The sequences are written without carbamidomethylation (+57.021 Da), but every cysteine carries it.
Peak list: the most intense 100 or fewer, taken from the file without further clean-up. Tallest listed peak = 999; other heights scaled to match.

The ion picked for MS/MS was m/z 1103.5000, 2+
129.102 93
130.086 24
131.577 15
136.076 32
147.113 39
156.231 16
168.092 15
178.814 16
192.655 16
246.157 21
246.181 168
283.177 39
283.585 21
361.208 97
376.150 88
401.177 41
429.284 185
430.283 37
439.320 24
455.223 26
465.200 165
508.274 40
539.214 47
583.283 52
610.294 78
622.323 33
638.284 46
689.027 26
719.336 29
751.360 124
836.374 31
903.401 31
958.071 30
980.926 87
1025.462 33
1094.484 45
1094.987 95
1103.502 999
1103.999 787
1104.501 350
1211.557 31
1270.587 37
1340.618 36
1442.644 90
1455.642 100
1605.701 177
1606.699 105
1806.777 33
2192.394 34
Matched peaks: 129.102 y1-H2O, 130.086 y1-NH3, 136.076 Y immonium, 147.113 y1, 246.181 y2, 361.208 y3, 401.177 b5, 508.274 y4, 583.283 b7-H2O, 622.323 y5, 751.360 y6, 903.401 y15++, 980.926 b18++, 1094.484 precursor-H2O++, 1094.987 precursor-NH3++, 1103.502 precursor++, 1103.999 precursor++ isotope, 1104.501 precursor++ 2nd isotope, 1211.557 b12, 1270.587 y10, 1340.618 b13, 1442.644 y12, 1455.642 b14, 1605.701 y13, 1606.699 y13 isotope
ID: GTGGQSIYGDKFEDENFDVK (0.99)
Modifications: none | Elemental formula: C96H140N24O36 | Matched intensity: 78% | From protein: E3 SUMO-protein ligase RanBP2 (RANBP2, P49792) | Protein positions: 3132-3151 | Species: Homo sapiens | Residues whose order the peaks leave open: G1-Q5, S6-I7, G9-D10, K11-F12

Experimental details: Species of origin: Homo sapiens. For these spectra the fragmentation method was HCD.